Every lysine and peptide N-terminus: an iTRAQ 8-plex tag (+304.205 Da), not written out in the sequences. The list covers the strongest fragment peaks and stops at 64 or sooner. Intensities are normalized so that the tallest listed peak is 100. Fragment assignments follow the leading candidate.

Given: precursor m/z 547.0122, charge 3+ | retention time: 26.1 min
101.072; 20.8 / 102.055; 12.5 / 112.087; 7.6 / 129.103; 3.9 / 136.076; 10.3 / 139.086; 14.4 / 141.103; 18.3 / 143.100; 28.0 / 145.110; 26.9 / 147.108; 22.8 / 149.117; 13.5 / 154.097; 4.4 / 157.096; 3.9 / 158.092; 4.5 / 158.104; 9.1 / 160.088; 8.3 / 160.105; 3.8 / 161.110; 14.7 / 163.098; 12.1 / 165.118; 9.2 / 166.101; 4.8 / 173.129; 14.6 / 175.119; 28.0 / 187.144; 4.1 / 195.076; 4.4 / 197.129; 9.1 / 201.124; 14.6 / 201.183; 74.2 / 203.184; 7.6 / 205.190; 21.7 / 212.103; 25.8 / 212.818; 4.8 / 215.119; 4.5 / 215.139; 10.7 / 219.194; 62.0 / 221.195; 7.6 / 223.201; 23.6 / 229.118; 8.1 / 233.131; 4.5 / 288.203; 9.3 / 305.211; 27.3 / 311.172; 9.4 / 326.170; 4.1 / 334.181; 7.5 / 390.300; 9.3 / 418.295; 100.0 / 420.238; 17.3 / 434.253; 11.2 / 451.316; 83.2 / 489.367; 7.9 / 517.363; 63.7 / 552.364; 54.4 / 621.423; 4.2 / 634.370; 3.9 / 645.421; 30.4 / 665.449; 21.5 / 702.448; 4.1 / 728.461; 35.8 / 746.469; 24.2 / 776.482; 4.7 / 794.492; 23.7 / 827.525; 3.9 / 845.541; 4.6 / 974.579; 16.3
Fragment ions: 451.32 -> y1 +K; 552.36 -> y2 +T; 665.45 -> y3 +L; 794.49 -> y4 +E; 418.30 -> b1 +L; 517.36 -> b2 +V; 645.42 -> b3 +Q; 746.47 -> b4 +T; 845.54 -> b5 +V; 974.58 -> b6 +E; 776.48 -> y4-H2O; 728.46 -> b4-H2O; 827.53 -> b5-H2O; 390.30 -> a1; 489.37 -> a2; 173.13 -> internal TV-CO; 187.14 -> internal LT-CO; 197.13 -> internal LT-H2O; 201.12 -> internal TV; 215.14 -> internal LT; 229.12 -> internal VE; 101.07 -> immonium Q; 102.06 -> immonium E; 305.21 -> tag ion
Hits:
  LVQTVELTK: high
Modified residues: only the fixed ones
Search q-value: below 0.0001
Order not fixed by the main ion series: none

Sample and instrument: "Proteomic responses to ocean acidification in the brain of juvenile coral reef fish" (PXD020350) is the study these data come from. Sample: Acanthochromis polyacanthus. Conditions of this sample: material: whole brain; time: juvenile, 5 weeks old; extract: protein, tryptic peptides, SCX fractionated; mixed channels: control and elevated CO2 (short-term, long-term, inter-generational) for sensitive and tolerant parental phenotypes. Proteolysis was carried out with trypsin. The instrument in this experiment was Q Exactive HF.